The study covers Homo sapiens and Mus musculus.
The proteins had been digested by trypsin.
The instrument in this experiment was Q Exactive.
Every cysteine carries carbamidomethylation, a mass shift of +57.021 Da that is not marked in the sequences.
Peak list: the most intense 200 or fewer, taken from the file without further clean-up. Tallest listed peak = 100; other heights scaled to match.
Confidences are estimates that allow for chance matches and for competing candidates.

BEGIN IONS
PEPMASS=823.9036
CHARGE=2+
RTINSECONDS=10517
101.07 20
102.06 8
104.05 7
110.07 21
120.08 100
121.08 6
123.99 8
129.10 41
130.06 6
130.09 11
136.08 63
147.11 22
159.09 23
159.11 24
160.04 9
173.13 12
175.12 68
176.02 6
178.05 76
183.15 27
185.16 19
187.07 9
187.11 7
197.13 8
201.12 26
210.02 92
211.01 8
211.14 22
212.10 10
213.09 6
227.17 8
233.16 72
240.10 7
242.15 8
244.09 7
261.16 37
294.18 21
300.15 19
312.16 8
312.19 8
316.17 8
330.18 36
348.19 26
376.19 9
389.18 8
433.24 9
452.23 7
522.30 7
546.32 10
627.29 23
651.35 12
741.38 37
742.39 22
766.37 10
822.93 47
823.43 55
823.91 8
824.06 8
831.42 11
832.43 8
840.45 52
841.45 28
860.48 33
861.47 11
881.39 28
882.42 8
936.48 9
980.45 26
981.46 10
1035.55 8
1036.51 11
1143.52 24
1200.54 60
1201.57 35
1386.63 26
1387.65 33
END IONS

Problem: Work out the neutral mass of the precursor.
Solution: 1645.793 Da [(m/z − 1.00728) × 2].

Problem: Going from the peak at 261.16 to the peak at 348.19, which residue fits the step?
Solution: Subtraction gives 87.03, which matches the residue mass of serine (S) (87.03).

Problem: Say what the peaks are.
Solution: 120.08 -> imm F, 233.16 -> a2, 175.12 -> y1, 136.08 -> imm Y, 1200.54 -> y10, 261.16 -> b2, 330.18 -> b3-H2O, 881.39 -> y7, 201.12 -> internal IS, 980.45 -> y8, 348.19 -> b3, 1386.63 -> y12, 159.11 -> internal SV-CO, 1143.52 -> y9, 651.35 -> y5, 173.13 -> internal IS-CO, 981.46 -> y8 M+1, 766.37 -> y6, 102.06 -> imm E, 187.11 -> internal SV, 121.08 -> imm F M+1

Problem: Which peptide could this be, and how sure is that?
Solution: FISVGYVDDTEFVR
Assignment confidence: 0.99